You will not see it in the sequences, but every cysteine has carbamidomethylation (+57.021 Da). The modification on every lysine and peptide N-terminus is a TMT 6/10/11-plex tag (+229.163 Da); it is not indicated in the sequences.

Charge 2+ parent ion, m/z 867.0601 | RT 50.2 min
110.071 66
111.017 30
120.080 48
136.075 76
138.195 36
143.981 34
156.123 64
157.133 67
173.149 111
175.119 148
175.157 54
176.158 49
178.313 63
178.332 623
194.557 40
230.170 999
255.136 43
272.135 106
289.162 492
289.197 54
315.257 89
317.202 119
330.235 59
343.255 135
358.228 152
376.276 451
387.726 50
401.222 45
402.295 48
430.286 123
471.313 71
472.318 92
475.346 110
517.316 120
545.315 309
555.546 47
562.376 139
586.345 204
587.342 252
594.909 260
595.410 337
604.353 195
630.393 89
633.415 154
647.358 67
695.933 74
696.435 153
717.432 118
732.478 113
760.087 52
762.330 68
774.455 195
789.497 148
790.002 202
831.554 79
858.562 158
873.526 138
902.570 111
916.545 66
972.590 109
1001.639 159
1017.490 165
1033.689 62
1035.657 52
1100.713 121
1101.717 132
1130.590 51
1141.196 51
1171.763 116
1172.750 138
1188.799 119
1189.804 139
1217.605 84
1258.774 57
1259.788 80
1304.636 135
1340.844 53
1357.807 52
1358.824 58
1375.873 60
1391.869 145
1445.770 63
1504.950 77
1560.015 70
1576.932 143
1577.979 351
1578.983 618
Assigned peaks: 376.28 [y1] | 475.35 [y2] | 562.38 [y3] | 633.42 [y4] | 732.48 [y5] | 831.55 [y6] | 1188.80 [y7] | 594.91 [y7(2+)] | 695.93 [y9(2+)] | 343.26 [b1] | 430.29 [b2] | 545.32 [b3] | 902.57 [b4] | 1001.64 [b5] | 1100.71 [b6] | 1171.76 [b7] | 1258.77 [b8] | 358.23 [y5-17(2+)] | 315.26 [a1] | 402.30 [a2] | 517.32 [a3] | 858.56 [prec-17(2+)] | 230.17 [tag ion] | 595.41 [y7(2+) iso1] | 1101.72 [b6 iso1] | 1189.80 [y7 iso1] | 1259.79 [b8 iso1]
Peptide call: LSDKVVASVK
Confidence: 99%
Modifications: only the fixed ones; Elemental formula: C70[13C]12H144N15[15N]3O21; Mass error: -0.6 ppm; Share of listed intensity explained: 41%; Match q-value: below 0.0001; Protein: Nucleoprotein TPR (TPR, P12270); Taxon: Homo sapiens; Neutral mass: 1732.106 Da

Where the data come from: The sample was taken from Homo sapiens. Experimental condition: material: cultured cells. Protein digestion was performed with trypsin. Acquisition details: instrument Orbitrap Fusion Lumos, fragmentation HCD.